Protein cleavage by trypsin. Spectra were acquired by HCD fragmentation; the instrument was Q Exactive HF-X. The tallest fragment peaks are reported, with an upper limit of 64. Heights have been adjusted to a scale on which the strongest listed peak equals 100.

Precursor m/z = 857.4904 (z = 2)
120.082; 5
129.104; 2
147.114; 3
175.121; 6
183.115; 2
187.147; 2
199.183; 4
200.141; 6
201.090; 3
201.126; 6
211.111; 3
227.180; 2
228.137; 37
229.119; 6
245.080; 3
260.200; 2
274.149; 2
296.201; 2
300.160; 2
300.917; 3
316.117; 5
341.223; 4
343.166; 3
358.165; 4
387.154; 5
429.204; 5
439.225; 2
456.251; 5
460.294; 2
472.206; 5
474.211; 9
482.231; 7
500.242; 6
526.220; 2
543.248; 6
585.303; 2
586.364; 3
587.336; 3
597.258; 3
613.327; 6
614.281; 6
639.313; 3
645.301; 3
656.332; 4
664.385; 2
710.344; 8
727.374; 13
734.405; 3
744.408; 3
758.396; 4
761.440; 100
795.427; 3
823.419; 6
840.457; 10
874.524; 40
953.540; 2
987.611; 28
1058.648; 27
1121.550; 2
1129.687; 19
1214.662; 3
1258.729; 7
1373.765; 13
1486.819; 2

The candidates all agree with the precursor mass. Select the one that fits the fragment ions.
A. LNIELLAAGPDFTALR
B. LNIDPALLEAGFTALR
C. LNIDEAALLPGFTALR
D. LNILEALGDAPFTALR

LNIDEAALLPGFTALR (C). Looking at matched b and y ions, we get 6 for A, 9 for B, 17 for C and 6 for D.

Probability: 0.99
Peaks accounted for:
175.12	y1
460.29	y4
664.39	y6
761.44	y7
874.52	y8
987.61	y9
1058.65	y10
1129.69	y11
1258.73	y12
1373.77	y13
228.14	b2
341.22	b3
456.25	b4
656.33	b6
727.37	b7
840.46	b8
953.54	b9
744.41	y7-NH3
211.11	b2-NH3
439.23	b4-NH3
710.34	b7-NH3
200.14	a2
199.18	internal-LL-CO
201.09	internal-EA
201.13	internal-ID-CO
227.18	internal-LL
229.12	internal-ID
245.08	internal-DE
316.12	internal-DEA
343.17	internal-NID
358.17	internal-IDE
387.15	internal-DEAA
429.20	internal-IDEA
120.08	imm(F)